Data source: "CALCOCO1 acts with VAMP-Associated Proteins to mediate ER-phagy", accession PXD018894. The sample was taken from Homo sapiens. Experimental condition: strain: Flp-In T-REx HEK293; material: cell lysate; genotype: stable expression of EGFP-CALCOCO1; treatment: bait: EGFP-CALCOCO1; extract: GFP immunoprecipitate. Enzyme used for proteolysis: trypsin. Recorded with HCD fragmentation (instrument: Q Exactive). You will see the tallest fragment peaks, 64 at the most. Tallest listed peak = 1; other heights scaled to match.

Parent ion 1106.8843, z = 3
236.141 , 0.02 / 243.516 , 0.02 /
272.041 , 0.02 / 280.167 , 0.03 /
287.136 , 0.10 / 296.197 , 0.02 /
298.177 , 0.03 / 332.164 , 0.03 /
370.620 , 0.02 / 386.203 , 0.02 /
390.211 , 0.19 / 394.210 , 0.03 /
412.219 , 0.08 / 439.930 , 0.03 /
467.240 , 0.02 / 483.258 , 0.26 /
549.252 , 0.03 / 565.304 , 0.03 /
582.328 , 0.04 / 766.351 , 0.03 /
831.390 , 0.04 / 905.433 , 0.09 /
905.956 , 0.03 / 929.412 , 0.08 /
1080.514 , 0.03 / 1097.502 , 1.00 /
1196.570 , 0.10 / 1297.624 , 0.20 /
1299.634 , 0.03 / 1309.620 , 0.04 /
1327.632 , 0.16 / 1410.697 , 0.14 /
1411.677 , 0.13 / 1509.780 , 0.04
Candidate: (+42.01)-M(+15.99)KEIAEAYLGYPVTNAVITVPAYFNDSQR
Estimated probability: 30%
Runners-up: something unlisted (70%)
Matched peaks: 280.167 int(PVT-18), 287.136 int(TNA), 298.177 int(PVT), 332.164 int(PAY), 386.203 int(VTNA), 390.211 y3, 412.219 int(PVTN), 483.258 int(PVTNA), 549.252 y9^2+, 582.328 int(PVTNAV), 766.351 y6, 831.390 b7, 905.433 b16^2+, 929.412 y7, 1097.502 y9, 1196.570 y10, 1297.624 y11, 1299.634 a11, 1309.620 b11-18, 1327.632 b11, 1410.697 y12, 1509.780 y13